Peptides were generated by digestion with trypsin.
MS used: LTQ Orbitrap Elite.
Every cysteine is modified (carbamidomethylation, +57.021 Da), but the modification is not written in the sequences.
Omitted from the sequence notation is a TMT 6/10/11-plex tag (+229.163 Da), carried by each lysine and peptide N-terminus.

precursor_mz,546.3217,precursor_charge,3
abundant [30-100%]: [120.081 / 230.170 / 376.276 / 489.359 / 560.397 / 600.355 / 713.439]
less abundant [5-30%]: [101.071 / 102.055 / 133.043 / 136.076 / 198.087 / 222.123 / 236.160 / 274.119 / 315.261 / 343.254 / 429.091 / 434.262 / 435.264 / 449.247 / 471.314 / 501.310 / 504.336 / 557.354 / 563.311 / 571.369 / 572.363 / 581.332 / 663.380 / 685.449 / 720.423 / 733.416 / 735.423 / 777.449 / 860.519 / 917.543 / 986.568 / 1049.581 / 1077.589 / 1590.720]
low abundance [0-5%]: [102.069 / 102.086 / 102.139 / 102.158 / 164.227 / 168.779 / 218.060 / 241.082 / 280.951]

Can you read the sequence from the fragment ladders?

The precursor sits at m/z 546.3217 with charge 3+, so the neutral mass is 1635.943 Da.

y series, read from the C-terminus, starting from water plus a proton (19.018):
y1 376.276: +357.258 = K(+229.16)
y2 489.359: +113.083 = L/I
y3 560.397: +71.038 = A
y4 720.423: +160.026 = C(+57.02)
y5 777.449: +57.026 = G
Remainder from the last y ion to MH+: 859.50 = a stretch of undetermined residues

b series read N-terminus first; origin at a proton (1.007):
b1 343.254: +342.247 = L/I with the terminal +229.16
b2 471.314: +128.060 = Q
b3 600.355: +129.041 = E
b4 713.439: +113.084 = L/I

Joining the ladders at b 713.439 and y 777.449: 147.07 = F

This spectrum was matched to LQELFGCAIK, which has a computed mass of 1635.942 Da. The mass differences alone cannot distinguish L from I.

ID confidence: 99%
Ion assignments:
y(1)	376.276
imm F	120.081
b(3)	600.355
y(2)	489.359
b(4)	713.439
whole tag	230.170
y(3)	560.397
imm C(cam)	133.043
b(2)	471.314
y(5)	777.449
b(1)	343.254
a(3)	572.363
y(4)	720.423
a(1)	315.261
imm E	102.055
a(4)	685.449
imm Q	101.071
int GC	218.060